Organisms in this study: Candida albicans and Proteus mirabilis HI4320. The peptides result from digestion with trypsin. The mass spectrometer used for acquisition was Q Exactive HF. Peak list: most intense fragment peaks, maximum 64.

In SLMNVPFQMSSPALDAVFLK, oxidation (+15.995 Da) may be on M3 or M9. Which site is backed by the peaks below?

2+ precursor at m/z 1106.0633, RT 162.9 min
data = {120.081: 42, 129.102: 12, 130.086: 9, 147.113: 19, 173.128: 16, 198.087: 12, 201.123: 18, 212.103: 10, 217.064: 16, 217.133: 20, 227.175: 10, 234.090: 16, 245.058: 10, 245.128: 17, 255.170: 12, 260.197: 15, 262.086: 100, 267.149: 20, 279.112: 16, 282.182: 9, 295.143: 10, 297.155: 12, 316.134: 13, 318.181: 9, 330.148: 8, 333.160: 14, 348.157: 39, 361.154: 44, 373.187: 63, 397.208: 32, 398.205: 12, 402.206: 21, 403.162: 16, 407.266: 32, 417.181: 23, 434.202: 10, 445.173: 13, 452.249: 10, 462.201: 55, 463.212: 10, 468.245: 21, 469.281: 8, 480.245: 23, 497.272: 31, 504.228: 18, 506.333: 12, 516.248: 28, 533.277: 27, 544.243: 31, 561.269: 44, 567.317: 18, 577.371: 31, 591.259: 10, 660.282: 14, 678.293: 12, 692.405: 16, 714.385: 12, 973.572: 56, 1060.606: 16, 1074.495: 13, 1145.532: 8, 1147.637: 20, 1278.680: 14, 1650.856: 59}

It sits on M3: SLM[+15.9949]NVPFQMSSPALDAVFLK. There is a fit between b4 at 462.201, b5 at 561.269 and y15 at 1650.856 and M3, and none between b4 at 462.201, b5 at 561.269 and y15 at 1650.856 and M9.

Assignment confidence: near certain
Identified fragments: 120.08 = imm(F) | 129.10 = y1-H2O | 130.09 = y1-NH3 | 147.11 = y1 | 173.13 = a2 | 201.12 = b2 | 217.13 = int(PF-CO) | 234.09 = int(M[+15.9949]N-CO) | 245.13 = int(PF) | 260.20 = y2 | 262.09 = int(M[+15.9949]N) | 282.18 = int(PAL) | 318.18 = int(AVF) | 330.15 = b3-H2O | 348.16 = b3 | 361.15 = int(M[+15.9949]NV) | 373.19 = int(PFQ) | 397.21 = int(PALD) | 398.21 = b4-CH4SO | 403.16 = int(MSSP) | 407.27 = y3 | 445.17 = b4-NH3 | 462.20 = b4 | 468.25 = int(PALDA) | 497.27 = b5-CH4SO | 504.23 = int(PFQM) | 506.33 = y4 | 533.28 = a5 | 544.24 = b5-NH3 | 561.27 = b5 | 567.32 = int(PALDAV) | 577.37 = y5 | 591.26 = int(PFQMS) | 678.29 = int(PFQMSS) | 692.41 = y6 | 973.57 = y9 | 1060.61 = y10 | 1147.64 = y11 | 1278.68 = y12 | 1650.86 = y15